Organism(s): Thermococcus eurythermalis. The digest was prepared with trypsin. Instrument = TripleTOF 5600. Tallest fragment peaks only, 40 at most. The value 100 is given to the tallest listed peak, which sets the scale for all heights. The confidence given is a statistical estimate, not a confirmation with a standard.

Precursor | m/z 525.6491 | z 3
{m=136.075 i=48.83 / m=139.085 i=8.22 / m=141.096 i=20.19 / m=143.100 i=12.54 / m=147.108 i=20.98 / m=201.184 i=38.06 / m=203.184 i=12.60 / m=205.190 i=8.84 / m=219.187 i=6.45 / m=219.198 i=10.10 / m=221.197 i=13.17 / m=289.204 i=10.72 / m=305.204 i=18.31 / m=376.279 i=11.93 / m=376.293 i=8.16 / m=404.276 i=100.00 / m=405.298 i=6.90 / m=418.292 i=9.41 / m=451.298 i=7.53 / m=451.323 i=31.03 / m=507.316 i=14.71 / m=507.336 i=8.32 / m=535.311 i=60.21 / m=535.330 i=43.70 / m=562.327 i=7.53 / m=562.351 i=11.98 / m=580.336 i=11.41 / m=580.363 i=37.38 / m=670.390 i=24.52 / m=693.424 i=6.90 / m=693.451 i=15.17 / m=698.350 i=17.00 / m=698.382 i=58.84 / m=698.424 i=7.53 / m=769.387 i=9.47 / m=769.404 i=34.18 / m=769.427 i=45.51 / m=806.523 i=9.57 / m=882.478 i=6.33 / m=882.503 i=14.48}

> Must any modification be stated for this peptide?
Yes, modified as follows: an iTRAQ 8-plex tag on the N-terminus and an iTRAQ 8-plex tag on K8.

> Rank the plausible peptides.
(itraq8)-VMYAILEK(itraq8)
How sure: 99%

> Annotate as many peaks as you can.
  451.323 y1
  580.363 y2
  693.451 y3
  806.523 y4
  404.276 b1
  535.330 b2
  698.382 b3
  769.427 b4
  882.503 b5
  562.351 y2-18
  376.293 a1
  507.336 a2
  670.390 a3
  136.075 Imm-Y

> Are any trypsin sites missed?
Count: 0.

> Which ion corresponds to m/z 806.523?
The ion y4 accounts for m/z 806.523: the last 4 residues (ILEK), charge 1+.

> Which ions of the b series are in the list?
b1, b2, b3, b4 and b5.

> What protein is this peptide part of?
Threonine--tRNA ligase (thrS, A0A097QUL0), residues 485 to 492.